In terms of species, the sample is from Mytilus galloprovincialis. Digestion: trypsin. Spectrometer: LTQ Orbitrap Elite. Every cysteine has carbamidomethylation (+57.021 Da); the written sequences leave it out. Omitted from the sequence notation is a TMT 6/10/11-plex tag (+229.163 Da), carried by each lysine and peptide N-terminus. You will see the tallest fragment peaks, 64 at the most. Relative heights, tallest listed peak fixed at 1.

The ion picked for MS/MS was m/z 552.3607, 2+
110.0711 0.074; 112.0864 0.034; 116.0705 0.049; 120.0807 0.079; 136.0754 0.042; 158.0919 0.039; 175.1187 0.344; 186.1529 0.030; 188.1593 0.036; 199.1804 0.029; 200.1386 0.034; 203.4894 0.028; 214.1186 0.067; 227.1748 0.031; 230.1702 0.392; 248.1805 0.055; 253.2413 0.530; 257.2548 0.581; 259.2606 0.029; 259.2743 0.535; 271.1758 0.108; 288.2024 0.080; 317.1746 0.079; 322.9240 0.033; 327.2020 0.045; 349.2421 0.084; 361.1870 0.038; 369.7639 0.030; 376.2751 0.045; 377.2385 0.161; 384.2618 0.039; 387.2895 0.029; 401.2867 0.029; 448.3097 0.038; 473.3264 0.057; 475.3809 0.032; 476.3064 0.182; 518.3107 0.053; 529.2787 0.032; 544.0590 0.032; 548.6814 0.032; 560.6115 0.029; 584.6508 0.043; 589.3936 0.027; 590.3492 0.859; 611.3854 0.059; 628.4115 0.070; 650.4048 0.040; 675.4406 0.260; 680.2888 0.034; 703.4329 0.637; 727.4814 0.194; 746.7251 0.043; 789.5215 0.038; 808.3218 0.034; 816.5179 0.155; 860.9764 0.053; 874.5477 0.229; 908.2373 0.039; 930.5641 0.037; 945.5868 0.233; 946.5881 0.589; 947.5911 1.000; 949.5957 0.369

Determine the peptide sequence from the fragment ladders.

Charge 2+ and m/z 552.3607 put the neutral mass of the precursor at 1102.707 Da.

The y ladder begins at 19.018 (water plus a proton) and is read from the C-terminus:
y1 175.1187: +156.1009 = R
y2 288.2024: +113.0837 = L/I
y3 401.2867: +113.0843 = L/I
y5 628.4115: +227.1248 = a gap that could be A + R, or L/I + N, or Q + V
y6 727.4814: +99.0699 = V
What remains between the final y ion and the whole peptide (MH+)? 376.23 = F with the terminal +229.16

b ladder as read from the N-terminus, with a proton (1.007) as the base:
b1 377.2385: +376.2312 = F with the terminal +229.16
b2 476.3064: +99.0679 = V
b3 590.3492: +114.0428 = N
b4 703.4329: +113.0837 = L/I
b5 816.5179: +113.0850 = L/I
Between the last b ion and the whole peptide (MH+ - H2O): 269.19 = a gap that could be L/I + R

Peptide: FVNLIIR | calculated mass: 1102.707 Da. The mass differences alone cannot distinguish L from I.

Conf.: 0.99
Peak annotations: 112.0864 imm(R-NH3); 120.0807 imm(F); 158.0919 y1-NH3; 175.1187 y1; 230.1702 whole tag; 271.1758 y2-NH3; 288.2024 y2; 327.2020 internal VNL; 349.2421 a1; 377.2385 b1; 384.2618 y3-NH3; 401.2867 y3; 448.3097 a2; 476.3064 b2; 590.3492 b3; 611.3854 y5-NH3; 628.4115 y5; 675.4406 a4; 703.4329 b4; 727.4814 y6; 816.5179 b5